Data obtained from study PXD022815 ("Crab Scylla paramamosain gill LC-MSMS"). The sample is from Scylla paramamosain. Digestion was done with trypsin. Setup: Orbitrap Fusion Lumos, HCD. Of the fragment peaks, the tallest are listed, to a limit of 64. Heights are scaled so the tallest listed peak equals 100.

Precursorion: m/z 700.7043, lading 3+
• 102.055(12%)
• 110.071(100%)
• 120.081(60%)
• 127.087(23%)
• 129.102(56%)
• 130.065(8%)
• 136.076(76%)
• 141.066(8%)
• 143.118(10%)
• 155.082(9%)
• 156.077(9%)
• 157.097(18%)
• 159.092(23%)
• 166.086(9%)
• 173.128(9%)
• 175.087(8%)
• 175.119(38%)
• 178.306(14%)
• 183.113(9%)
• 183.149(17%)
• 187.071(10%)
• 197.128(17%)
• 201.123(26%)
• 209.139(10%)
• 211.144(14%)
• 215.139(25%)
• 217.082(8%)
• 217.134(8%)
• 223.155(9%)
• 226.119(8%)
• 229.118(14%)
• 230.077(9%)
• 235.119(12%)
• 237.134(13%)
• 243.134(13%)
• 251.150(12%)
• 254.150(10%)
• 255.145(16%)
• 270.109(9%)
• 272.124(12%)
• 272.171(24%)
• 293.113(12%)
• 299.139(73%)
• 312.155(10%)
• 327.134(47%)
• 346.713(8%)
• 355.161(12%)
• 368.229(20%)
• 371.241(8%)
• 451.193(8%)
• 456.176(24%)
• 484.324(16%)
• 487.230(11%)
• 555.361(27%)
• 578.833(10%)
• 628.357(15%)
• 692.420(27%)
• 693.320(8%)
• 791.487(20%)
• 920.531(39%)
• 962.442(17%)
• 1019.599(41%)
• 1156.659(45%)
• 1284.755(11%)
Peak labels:
175.119 → y_1 +R
272.171 → y_2 +P
371.241 → y_3 +V
484.324 → y_4 +L
555.361 → y_5 +A
692.420 → y_6 +H
346.713 → y_6(2+)
791.487 → y_7 +V
920.531 → y_8 +E
1019.599 → y_9 +V
1156.659 → y_10 +H
578.833 → y_10(2+)
1284.755 → y_11 +K
201.123 → b_2 +SL
255.145 → y_2-17
183.113 → b_2-18
173.128 → a_2
102.055 → immonium E
110.071 → immonium H
Sequence: SLDTADNVKHVEVHALVPR [90%]
Formula: C91H150N28O29
Matched intensity: 37%
Observed mass: 2099.091 Da
Peptide ends: one end was not made by the enzyme